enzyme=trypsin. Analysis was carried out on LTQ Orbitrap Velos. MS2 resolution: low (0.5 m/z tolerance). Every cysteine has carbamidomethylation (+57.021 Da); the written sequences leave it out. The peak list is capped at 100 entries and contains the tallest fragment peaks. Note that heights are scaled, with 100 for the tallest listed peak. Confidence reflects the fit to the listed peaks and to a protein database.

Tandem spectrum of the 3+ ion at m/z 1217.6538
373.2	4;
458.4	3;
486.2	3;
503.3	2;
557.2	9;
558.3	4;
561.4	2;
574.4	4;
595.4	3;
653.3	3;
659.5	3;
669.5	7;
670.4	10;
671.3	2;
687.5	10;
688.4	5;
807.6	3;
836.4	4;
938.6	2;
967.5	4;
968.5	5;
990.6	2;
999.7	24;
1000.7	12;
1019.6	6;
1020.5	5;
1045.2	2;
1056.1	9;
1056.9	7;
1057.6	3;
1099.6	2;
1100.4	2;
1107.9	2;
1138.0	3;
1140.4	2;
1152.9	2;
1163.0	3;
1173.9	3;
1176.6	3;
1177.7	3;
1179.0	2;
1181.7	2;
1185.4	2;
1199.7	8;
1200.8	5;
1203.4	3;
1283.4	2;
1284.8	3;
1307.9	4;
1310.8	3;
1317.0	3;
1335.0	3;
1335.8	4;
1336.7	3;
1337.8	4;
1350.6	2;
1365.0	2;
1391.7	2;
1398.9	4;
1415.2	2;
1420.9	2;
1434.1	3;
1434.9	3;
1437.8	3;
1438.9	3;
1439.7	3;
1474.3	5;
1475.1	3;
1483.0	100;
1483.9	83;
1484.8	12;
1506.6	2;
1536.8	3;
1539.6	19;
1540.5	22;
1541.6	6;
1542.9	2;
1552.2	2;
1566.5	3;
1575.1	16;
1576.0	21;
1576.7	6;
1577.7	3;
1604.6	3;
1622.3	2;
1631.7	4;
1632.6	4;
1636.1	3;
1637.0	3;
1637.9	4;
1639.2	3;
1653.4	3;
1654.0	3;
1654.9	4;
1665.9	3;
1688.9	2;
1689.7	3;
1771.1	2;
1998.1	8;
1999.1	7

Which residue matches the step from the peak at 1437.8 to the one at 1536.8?
A residue mass of 99.1, that of valine (V), matches the observed gap of 99.0.

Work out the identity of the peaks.
373.2,b3-NH3
486.2,b4-NH3
503.3,b4
557.2,b5-NH3
558.3,b5-NH3 M+1
574.4,b5
595.4,y5
670.4,b6-NH3
671.3,b6-NH3 M+1
687.5,b6
688.4,b6 M+1
807.6,y7
999.7,y18^2
1019.6,y9
1020.5,y9 M+1
1056.1,y19^2
1317.0,b24^2
1398.9,y25^2
1437.8,y13
1438.9,y13 M+1
1483.0,y27^2
1536.8,y14
1539.6,y28^2
1575.1,y29^2
1654.0,b15
1998.1,y18
1999.1,y18 M+1

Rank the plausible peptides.
QFNIALPAQTLETLIPHVQVTSTEPDLVSFLTK [0.99]

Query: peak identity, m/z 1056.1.
Peak m/z 1056.1 -> y19^2: the last 19 residues (IPHVQVTSTEPDLVSFLTK), charge 2+.

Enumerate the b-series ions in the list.
b4, b5, b6, b15 and b24.

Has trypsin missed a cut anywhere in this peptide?
No missed cleavages.